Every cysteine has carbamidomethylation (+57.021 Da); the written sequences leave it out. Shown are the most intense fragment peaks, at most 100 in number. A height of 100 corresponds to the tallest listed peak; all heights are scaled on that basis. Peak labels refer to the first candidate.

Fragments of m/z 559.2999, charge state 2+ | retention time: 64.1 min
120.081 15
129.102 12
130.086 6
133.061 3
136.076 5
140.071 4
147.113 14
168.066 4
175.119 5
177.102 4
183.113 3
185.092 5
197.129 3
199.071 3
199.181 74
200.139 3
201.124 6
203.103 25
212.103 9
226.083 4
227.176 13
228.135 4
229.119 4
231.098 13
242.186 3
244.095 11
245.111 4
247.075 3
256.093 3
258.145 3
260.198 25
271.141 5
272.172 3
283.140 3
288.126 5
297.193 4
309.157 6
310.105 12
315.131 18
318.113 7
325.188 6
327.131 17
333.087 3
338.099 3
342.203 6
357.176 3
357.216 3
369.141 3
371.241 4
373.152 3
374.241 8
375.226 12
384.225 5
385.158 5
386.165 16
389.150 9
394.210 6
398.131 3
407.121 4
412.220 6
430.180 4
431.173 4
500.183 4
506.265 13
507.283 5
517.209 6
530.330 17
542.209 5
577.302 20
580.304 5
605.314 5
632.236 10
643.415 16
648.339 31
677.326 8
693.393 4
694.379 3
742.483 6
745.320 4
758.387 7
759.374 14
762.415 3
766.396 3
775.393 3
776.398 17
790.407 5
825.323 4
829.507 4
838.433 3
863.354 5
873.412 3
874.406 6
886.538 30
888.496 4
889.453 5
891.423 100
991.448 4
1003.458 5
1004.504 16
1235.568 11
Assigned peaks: {"129.102": "y1-H2O", "130.086": "y1-NH3", "147.113": "y1", "199.181": "a2", "201.124": "ID-CO internal", "227.176": "b2", "229.119": "ID internal", "242.186": "y2-H2O", "244.095": "DQ internal", "247.075": "MD internal", "260.198": "y2", "271.141": "QAA internal", "315.131": "DQA internal", "318.113": "AMD internal", "342.203": "b3", "357.176": "IDQ internal", "357.216": "y3-H2O", "375.226": "y3", "386.165": "DQAA internal", "389.150": "AAMD internal", "506.265": "y4", "577.302": "y5", "648.339": "y6", "758.387": "y7-H2O", "759.374": "y7-NH3", "776.398": "y7", "873.412": "y8-H2O", "874.406": "y8-NH3", "891.423": "y8", "1004.504": "y9"}
Peptide call: LIDQAAMDLK
Certainty: confident
Precursor neutral mass: 1116.585 Da
Residues the ladder does not order: none

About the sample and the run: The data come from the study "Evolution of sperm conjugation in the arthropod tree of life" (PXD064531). Sample conditions: organism: Cuerna striata; material: spermatostyles (pooled from several males); extract: SDS-PAGE gel slice, in-gel tryptic digest; fraction: gel slice 4. The peptides come from proteins digested with trypsin. MS used: Orbitrap Fusion Lumos.